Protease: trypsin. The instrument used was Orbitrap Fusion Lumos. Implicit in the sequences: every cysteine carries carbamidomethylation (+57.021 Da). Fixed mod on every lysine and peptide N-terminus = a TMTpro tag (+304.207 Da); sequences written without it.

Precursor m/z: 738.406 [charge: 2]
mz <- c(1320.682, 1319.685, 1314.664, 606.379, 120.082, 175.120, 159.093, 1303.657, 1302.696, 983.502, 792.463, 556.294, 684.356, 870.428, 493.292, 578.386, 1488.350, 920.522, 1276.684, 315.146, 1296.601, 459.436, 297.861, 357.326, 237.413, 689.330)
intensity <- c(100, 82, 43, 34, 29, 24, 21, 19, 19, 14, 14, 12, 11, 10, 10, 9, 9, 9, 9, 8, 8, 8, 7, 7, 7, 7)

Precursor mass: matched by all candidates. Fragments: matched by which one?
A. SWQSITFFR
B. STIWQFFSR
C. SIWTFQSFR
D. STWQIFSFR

B
Matched b and y ions stand at 1 for A, 9 for B, 3 for C and 5 for D.

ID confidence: 99%
Fragment matches:
175.120,y1 +R
556.294,y4 +FFS
684.356,y5 +Q
870.428,y6 +W
983.502,y7 +I
493.292,b2 +ST
606.379,b3 +I
792.463,b4 +W
920.522,b5 +Q
578.386,a3
120.082,immonium F
159.093,immonium W